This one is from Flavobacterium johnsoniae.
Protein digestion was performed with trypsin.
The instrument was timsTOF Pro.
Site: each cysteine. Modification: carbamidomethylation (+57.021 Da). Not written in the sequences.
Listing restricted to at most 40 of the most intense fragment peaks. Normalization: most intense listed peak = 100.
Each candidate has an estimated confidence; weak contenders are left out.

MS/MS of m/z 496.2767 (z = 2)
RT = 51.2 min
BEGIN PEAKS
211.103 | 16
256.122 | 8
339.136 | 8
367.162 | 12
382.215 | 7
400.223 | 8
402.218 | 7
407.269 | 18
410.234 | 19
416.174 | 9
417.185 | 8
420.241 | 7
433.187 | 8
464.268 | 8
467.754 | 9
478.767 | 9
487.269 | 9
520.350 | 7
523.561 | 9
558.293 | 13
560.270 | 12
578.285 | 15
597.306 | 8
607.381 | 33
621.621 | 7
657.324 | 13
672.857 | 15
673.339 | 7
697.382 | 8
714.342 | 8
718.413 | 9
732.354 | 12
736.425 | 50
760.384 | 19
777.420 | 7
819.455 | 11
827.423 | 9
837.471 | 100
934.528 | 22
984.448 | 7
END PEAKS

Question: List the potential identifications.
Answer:
  GPTESLFIK | very high

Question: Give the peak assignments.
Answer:
- 837.471: y(7)
- 736.425: y(6)
- 607.381: y(5)
- 934.528: y(8)
- 410.234: y(7)-18^2
- 407.269: y(3)
- 367.162: b(4)-18
- 732.354: b(7)
- 819.455: y(7)-18
- 487.269: parent-18^2
- 718.413: y(6)-18
- 827.423: b(8)-18
- 714.342: b(7)-18
- 520.350: y(4)

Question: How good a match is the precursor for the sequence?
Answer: Theoretical m/z = 496.2766, thus error = +0.3 ppm.

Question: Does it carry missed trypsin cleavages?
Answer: No missed sites.